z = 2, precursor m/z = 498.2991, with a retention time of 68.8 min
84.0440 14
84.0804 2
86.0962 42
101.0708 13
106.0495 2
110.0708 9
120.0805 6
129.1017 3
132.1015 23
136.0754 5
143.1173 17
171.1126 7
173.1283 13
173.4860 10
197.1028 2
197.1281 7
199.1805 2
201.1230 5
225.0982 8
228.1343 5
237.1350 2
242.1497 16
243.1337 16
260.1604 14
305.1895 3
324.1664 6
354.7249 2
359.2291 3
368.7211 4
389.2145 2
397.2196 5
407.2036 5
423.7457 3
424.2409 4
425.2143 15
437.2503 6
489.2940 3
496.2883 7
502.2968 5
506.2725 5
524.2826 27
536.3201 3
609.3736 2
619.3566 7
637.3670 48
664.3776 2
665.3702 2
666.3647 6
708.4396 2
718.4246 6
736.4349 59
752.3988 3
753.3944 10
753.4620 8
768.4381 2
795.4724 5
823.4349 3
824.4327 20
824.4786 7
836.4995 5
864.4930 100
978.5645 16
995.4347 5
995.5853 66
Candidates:
1. SISHVLVQL [99%]
PTMs: none
Chemical formula: C45H78N12O13
Theoretical neutral mass: 994.5811 Da
Intensity explained: 78%
Source protein: U3 small nucleolar RNA-associated protein 25 homolog (UTP25, Q68CQ4)
Position in protein: 567-575
Protein's organism: Homo sapiens
Marked peaks: 132.1015 -> y1; 260.1604 -> y2; 359.2291 -> y3; 708.4396 -> y6; 354.7249 -> y6^2; 795.4724 -> y7; 201.1230 -> b2; 425.2143 -> b4; 524.2826 -> b5; 637.3670 -> b6; 736.4349 -> b7; 368.7211 -> b7^2; 864.4930 -> b8; 242.1497 -> y2-H2O; 243.1337 -> y2-NH3; 407.2036 -> b4-H2O; 506.2725 -> b5-H2O; 619.3566 -> b6-H2O; 718.4246 -> b7-H2O; 423.7457 -> b8-H2O^2; 424.2409 -> b8-NH3^2; 173.1283 -> a2; 397.2196 -> a4; 496.2883 -> a5; 609.3736 -> a6; 836.4995 -> a8; 489.2940 -> prec-H2O^2; 995.5853 -> prec; 197.1028 -> SH-CO internal; 225.0982 -> SH internal; 228.1343 -> VQ internal; 237.1350 -> HV internal; 324.1664 -> SHV internal; 437.2503 -> ISHV internal; 84.0440 -> immonium Q-NH3; 86.0962 -> immonium L/I; 101.0708 -> immonium Q; 110.0708 -> immonium H

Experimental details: The sample analysed here came from Homo sapiens. No protease was used to prepare these peptides. Acquired on Orbitrap Fusion.